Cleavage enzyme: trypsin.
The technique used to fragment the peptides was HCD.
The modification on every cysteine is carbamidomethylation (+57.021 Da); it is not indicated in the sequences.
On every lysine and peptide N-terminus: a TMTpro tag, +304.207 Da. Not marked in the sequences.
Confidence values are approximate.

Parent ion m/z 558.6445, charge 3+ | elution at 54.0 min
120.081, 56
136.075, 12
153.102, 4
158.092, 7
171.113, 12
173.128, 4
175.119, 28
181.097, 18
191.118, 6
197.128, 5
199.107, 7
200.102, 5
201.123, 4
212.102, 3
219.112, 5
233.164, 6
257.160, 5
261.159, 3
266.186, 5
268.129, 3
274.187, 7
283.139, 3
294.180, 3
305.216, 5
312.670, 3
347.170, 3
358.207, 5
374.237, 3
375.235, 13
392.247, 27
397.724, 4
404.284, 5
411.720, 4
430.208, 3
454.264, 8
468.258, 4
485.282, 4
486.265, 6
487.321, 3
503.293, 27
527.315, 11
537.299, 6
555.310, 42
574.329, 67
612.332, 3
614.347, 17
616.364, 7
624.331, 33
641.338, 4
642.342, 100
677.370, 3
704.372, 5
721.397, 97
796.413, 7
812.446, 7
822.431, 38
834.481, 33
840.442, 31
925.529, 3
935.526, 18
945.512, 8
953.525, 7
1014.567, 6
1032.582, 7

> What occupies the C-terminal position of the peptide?
R, arginine.

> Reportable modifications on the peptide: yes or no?
Nope.

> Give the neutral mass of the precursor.
The m/z less the proton mass (1.00728), all multiplied by 3, is 1672.912 Da.

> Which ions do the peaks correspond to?
175.119 = y_1 +R | 274.187 = y_2 +V | 375.235 = y_3 +T | 503.293 = y_4 +Q | 574.329 = y_5 +A | 721.397 = y_6 +F | 834.481 = y_7 +L | 935.526 = y_8 +T | 1032.582 = y_9 +P | 392.247 = b_1 +S | 555.310 = b_2 +Y | 642.342 = b_3 +S | 840.442 = b_5 +PT | 953.525 = b_6 +L | 158.092 = y_1-NH3 | 257.160 = y_2-NH3 | 358.207 = y_3-NH3 | 485.282 = y_4-H2O | 486.265 = y_4-NH3 | 704.372 = y_6-NH3 | 1014.567 = y_9-H2O | 537.299 = b_2-H2O | 624.331 = b_3-H2O | 822.431 = b_5-H2O | 527.315 = a_2 | 614.347 = a_3 | 812.446 = a_5 | 925.529 = a_6 | 171.113 = internal PT-CO | 173.128 = internal TV-CO | 181.097 = internal PT-H2O | 191.118 = internal FA-CO | 199.107 = internal PT | 200.102 = internal AQ | 201.123 = internal TV | 219.112 = internal FA | 233.164 = internal LF-CO | 261.159 = internal LF | 347.170 = internal FAQ | 120.081 = imm(F) | 136.075 = imm(Y) | 305.216 = whole tag

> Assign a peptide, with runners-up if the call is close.
SYSPTLFAQTVR
Confidence: confident, 99%